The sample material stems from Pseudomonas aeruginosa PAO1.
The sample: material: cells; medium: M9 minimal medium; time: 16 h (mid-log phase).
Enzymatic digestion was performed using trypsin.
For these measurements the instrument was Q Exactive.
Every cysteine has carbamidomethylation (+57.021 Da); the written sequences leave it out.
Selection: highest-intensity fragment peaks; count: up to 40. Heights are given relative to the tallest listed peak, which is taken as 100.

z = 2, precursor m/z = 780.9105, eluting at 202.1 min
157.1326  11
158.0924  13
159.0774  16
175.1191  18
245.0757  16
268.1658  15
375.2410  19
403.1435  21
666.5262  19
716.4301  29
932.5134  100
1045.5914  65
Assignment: SAEDLITDLLDISR
ID confidence: almost certain
PTMs: none | Calculated mass: 1559.8043 Da | Mass error: +1.4 ppm | Species: Pseudomonas aeruginosa | Neutral mass: 1559.806 Da | Order not shown by the fragments: S1-A2, E3-D4, T7-D8, L9-D11, I12-S13
Fragment annotation: 158.09 = y1-NH3 | 159.08 = b2 | 175.12 = y1 | 245.08 = int(ED) | 375.24 = y3 | 403.14 = b4 | 716.43 = y6 | 932.51 = y8 | 1045.59 = y9